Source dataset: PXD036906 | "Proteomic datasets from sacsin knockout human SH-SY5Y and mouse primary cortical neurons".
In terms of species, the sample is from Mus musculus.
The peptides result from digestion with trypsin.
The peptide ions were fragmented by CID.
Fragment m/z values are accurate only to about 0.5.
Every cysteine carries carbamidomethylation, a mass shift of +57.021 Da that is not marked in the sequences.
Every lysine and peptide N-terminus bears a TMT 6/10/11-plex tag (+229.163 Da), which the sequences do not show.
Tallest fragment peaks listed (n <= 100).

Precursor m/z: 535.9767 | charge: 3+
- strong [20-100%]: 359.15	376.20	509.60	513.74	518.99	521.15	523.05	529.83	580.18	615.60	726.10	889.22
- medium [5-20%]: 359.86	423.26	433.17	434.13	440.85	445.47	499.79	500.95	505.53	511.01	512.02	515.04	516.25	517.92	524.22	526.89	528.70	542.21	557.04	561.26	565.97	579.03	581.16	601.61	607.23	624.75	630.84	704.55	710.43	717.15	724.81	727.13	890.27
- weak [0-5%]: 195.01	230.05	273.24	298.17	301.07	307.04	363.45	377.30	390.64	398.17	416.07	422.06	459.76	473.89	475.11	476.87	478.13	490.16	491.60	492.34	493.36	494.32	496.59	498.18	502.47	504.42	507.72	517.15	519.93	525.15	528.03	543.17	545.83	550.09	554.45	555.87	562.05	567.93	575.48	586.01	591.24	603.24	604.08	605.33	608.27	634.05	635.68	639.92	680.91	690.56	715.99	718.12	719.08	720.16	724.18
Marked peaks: y1 +K = 376.20 | y2 +F = 523.05 | y3 +G = 580.18 | y4 +H = 717.15 | y4^2 = 359.15 | y5^2 +Y = 440.85 | b1 +A = 301.07 | b5 = 726.10 | b6 +Y = 889.22 | b7^2 +H = 513.74 | b8^2 +G = 542.21 | b9^2 +F = 615.60 | p-H2O^3 = 529.83 | y1 iso1 = 377.30 | y2 iso1 = 524.22 | y3 iso1 = 581.16 | y4 iso1 = 718.12 | b5 iso1 = 727.13 | b6 iso1 = 890.27
Assignment: ANTPLYHGFK
Probability: 99%
Elemental formula: C70[13C]8H118N16[15N]2O18 | Intensity explained: 53% | Organism: Mus musculus | Order not fixed by the main ion series: N2-L5